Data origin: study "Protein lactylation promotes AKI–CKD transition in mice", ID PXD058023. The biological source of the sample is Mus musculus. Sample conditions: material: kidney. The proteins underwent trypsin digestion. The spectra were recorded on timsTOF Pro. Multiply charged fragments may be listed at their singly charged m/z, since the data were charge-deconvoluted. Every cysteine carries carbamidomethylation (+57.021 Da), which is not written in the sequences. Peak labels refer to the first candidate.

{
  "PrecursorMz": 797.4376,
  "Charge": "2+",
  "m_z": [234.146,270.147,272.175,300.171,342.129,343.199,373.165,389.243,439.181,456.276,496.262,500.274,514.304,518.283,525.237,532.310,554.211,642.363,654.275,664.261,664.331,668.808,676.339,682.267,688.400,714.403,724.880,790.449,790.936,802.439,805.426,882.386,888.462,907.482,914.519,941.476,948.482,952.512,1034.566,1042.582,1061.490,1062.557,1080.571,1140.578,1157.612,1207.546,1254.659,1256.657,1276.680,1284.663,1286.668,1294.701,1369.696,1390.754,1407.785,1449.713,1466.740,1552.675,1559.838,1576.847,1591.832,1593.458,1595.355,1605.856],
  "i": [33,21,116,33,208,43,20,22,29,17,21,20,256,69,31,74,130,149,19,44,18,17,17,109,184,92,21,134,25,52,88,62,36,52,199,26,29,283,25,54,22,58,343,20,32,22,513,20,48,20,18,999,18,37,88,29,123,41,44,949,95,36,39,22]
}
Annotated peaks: 234.146 y2, 532.310 y5, 688.400 y7, 952.512 y9, 1080.571 y10, 1294.701 y11, 1407.785 y12, 300.171 b2, 514.304 b3, 642.363 b4, 805.426 b5, 1062.557 b8, 1390.754 y12-NH3, 888.462 b6-H2O, 272.175 a2, 1034.566 a8, 343.199 internal K[hydroxyisobutyryl]Q
ID: WIK[hydroxyisobutyryl]QYTGVNAISK (90%)
Elemental formula: C74H116N18O21
Mass error: +2.8 ppm
Bond coverage: 8 of 12
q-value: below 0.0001
Species: Mus musculus
Measured neutral mass: 1592.861 Da
Order not shown by the fragments: G7-V8, N9-I11, S12-K13